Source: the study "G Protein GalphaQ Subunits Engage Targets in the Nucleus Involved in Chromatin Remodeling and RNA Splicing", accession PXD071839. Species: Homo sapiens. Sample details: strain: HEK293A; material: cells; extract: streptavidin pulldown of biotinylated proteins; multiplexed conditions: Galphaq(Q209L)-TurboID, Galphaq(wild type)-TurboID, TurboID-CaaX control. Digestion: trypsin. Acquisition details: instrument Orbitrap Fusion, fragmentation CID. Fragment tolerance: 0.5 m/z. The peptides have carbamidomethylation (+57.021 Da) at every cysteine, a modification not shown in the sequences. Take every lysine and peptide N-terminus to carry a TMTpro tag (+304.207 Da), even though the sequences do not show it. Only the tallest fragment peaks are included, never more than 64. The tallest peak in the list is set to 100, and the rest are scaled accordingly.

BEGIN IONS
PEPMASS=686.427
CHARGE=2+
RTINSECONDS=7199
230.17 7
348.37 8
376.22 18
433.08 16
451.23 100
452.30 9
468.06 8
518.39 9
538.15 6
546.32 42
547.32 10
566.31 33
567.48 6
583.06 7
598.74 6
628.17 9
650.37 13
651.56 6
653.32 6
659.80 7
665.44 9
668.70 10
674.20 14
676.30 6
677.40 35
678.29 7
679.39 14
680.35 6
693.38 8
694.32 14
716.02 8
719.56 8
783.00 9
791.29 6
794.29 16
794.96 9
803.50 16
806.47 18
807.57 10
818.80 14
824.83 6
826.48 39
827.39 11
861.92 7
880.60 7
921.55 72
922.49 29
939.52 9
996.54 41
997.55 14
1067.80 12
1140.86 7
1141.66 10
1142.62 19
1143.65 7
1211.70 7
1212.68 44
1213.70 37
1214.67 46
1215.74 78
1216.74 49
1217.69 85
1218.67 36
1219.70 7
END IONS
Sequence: AGLFIDK - secure, 99%
Modifications: only the fixed ones
Calculated monoisotopic mass: 1370.8419 Da
Share of listed intensity explained: 41%
Cleavages seen: 6 of 6
From protein: Cell surface hyaluronidase CEMIP2 (CEMIP2, Q9UHN6)
Taxon: Homo sapiens
Neutral mass: 1370.839 Da
Ions assigned: 451.23 y1 | 921.55 b6 | 546.32 b3 | 996.54 y6 | 826.48 y4 | 677.40 p-H2O++ | 566.31 y2 | 376.22 b1 | 806.47 b5 | 997.55 y6 iso1 | 679.39 y3 | 827.39 y4 iso1 | 547.32 b3 iso1 | 807.57 b5 iso1 | 665.44 a4 | 452.30 y1 iso1 | 939.52 y5 | 518.39 a3 | 693.38 b4 | 567.48 y2 iso1 | 680.35 y3 iso1